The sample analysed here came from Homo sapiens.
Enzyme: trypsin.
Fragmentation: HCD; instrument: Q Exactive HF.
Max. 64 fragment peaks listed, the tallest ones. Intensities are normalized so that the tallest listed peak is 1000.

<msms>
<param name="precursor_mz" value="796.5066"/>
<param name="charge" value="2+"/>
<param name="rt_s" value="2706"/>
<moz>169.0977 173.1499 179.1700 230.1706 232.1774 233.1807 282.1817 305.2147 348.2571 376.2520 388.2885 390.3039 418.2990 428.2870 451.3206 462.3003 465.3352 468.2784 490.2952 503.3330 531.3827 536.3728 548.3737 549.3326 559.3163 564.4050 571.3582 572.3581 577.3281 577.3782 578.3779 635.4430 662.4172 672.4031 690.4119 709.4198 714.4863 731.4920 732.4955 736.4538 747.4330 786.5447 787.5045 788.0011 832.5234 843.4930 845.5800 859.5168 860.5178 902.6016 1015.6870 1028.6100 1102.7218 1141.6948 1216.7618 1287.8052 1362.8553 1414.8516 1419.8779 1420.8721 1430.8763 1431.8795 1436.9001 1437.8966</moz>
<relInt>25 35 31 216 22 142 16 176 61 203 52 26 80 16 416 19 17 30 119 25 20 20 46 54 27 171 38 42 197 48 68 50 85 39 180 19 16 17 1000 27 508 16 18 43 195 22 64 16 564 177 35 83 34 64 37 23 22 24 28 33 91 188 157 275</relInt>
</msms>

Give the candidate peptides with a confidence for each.
[TMTpro]-ANSLGLPALK[TMTpro] (99%)

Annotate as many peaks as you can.
internal PA	169.0977
internal LPA	282.1817
intact tag	305.2147
a1	348.2571
b1	376.2520
y1	451.3206
a2	462.3003
b2	490.2952
a3	549.3326
b3-H2O	559.3163
y2	564.4050
b3	577.3281
y3	635.4430
a4	662.4172
b4-H2O	672.4031
b4	690.4119
y4-H2O	714.4863
y4	732.4955
b5	747.4330
parent-H2O++	787.5045
parent-NH3++	788.0011
a6	832.5234
b6-NH3	843.4930
y5	845.5800
b6	860.5178
y6	902.6016
y7	1015.6870
b8	1028.6100
y8	1102.7218
b9	1141.6948
y9	1216.7618

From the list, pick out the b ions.
b1, b2, b3, b4, b5, b6, b8 and b9.

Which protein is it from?
ADP-ribosylation factor-like protein 1 (ARL1, P40616), residues 140 to 149.

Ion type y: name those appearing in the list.
y1, y2, y3, y4, y5, y6, y7, y8 and y9.